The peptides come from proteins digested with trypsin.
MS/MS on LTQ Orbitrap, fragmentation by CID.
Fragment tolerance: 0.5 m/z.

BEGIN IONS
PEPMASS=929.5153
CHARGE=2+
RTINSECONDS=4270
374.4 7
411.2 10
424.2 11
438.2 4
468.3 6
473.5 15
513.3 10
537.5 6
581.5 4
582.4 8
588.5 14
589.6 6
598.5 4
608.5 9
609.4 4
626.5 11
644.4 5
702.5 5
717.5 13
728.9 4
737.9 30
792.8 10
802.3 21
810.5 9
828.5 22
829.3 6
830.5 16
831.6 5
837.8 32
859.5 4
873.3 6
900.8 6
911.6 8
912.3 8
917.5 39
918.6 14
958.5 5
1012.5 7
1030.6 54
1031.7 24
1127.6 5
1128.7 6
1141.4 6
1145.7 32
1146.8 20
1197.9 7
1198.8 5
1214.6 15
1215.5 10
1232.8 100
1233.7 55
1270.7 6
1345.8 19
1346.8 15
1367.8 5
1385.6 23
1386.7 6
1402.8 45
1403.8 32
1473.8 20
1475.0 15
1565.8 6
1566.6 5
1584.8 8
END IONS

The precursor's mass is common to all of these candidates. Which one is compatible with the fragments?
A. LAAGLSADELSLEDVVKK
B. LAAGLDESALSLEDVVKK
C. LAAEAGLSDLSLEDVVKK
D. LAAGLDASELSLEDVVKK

Answer C: LAAEAGLSDLSLEDVVKK. Per candidate, the matched b and y ions number 16 for A, 14 for B, 22 for C and 14 for D.

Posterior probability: 99%
Explained peaks: 374.4 (y3) | 438.2 (b5-H2O) | 473.5 (y4) | 513.3 (b6) | 588.5 (y5) | 589.6 (y5 13C) | 598.5 (a7) | 608.5 (b7-H2O) | 609.4 (b7-H2O 13C) | 626.5 (b7) | 717.5 (y6) | 737.9 (y14(2+)) | 802.3 (y15(2+)) | 810.5 (b9-H2O) | 828.5 (b9) | 829.3 (b9 13C) | 830.5 (y7) | 831.6 (y7 13C) | 837.8 (y16(2+)) | 917.5 (y8) | 918.6 (y8 13C) | 1012.5 (y9-H2O) | 1030.6 (y9) | 1031.7 (y9 13C) | 1127.6 (y10-H2O) | 1128.7 (y10-NH3) | 1145.7 (y10) | 1146.8 (y10 13C) | 1214.6 (y11-H2O) | 1215.5 (y11-H2O 13C) | 1232.8 (y11) | 1233.7 (y11 13C) | 1270.7 (b13) | 1345.8 (y12) | 1346.8 (y12 13C) | 1367.8 (b14-H2O) | 1385.6 (b14) | 1386.7 (b14 13C) | 1402.8 (y13) | 1403.8 (y13 13C) | 1473.8 (y14) | 1475.0 (y14 13C) | 1565.8 (b16-H2O) | 1566.6 (b16-H2O 13C) | 1584.8 (y15-H2O)